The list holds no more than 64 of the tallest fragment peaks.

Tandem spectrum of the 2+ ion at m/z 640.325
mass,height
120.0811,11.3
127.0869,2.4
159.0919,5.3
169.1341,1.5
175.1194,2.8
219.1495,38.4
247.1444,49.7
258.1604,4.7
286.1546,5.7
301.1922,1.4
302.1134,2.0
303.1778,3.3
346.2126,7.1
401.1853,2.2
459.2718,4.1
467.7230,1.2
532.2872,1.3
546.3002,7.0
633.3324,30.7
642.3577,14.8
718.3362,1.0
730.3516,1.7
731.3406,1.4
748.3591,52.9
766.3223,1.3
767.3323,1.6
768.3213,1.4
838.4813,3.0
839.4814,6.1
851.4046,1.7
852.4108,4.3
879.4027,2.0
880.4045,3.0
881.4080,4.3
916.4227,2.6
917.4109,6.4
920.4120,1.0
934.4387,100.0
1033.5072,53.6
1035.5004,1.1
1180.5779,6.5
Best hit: VFVWDSSGVGAR 99%
Modifications: none | Calculated mass: 1278.6357 Da | Explained intensity: 87% | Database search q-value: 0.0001 | Order taken from the database: G8-V9, G10-A11
Annotated peaks: 175.12 y1 | 303.18 y3 | 459.27 y5 | 546.30 y6 | 633.33 y7 | 748.36 y8 | 934.44 y9 | 467.72 y9++ | 1033.51 y10 | 1180.58 y11 | 247.14 b2 | 346.21 b3 | 532.29 b4 | 286.15 y3-NH3 | 730.35 y8-H2O | 916.42 y9-H2O | 917.41 y9-NH3 | 219.15 a2 | 302.11 internal-WD | 401.19 internal-VWD | 120.08 imm(F) | 159.09 imm(W)

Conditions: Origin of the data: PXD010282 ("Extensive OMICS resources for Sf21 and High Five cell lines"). The study covers Spodoptera frugiperda and Trichoplusia ni. Digestion was done with trypsin. Charge deconvolution was applied to those fragments whose charge was readable.